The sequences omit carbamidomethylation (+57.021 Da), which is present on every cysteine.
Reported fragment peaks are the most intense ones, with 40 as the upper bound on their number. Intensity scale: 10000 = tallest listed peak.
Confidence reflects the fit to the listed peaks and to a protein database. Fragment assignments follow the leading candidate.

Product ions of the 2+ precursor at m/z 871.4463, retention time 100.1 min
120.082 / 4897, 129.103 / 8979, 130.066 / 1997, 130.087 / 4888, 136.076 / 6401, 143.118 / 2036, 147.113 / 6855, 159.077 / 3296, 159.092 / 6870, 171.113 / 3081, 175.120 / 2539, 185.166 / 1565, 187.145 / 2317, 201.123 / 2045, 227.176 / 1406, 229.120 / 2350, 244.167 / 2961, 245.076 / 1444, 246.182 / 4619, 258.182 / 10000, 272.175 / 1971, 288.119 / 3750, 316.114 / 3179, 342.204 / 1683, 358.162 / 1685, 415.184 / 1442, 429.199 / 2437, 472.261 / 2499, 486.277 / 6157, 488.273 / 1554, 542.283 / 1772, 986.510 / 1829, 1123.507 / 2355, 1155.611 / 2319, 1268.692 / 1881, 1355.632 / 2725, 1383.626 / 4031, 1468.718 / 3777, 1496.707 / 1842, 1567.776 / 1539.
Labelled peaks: y1-H2O+ (129.103), y1-NH3+ (130.087), Imm-Y (136.076), y1+ (147.113), b2+ (159.077), Imm-W (159.092), y2+ (246.182), b3+ (288.119), b10+ (1123.507), y10+ (1155.611), y11+ (1268.692), a12+ (1355.632), b12+ (1383.626), a13+ (1468.718), b13+ (1496.707)
What it could be:
- TGEWLDQLTGPYIVK with a sodium ion in place of a proton (+21.982 Da); the site is not settled	90%

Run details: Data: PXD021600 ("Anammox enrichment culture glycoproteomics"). The study covers Candidatus Kuenenia stuttgartensis and Candidatus Brocadia sapporoensis. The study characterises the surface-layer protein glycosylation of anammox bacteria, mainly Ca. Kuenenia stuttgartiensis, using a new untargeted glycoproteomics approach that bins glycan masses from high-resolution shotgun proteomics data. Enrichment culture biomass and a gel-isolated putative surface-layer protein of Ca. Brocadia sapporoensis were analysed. Experimental condition: material: enrichment culture biomass. Digested with trypsin. How were the spectra acquired? On Q Exactive, using HCD.